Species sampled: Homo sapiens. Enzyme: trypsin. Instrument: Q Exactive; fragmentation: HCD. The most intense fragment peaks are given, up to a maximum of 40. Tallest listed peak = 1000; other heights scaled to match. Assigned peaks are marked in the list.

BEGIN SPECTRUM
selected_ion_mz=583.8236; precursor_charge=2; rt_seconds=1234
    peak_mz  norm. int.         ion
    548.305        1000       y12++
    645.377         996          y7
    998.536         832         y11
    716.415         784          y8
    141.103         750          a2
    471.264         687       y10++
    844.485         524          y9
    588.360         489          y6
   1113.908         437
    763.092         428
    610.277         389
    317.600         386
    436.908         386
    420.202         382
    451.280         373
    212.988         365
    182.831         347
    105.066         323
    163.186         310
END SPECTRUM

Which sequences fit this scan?
APGPQAGPGPGVR(+6) (prob. 99%)

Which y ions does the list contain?
y6, y7, y8, y9, y10, y11 and y12.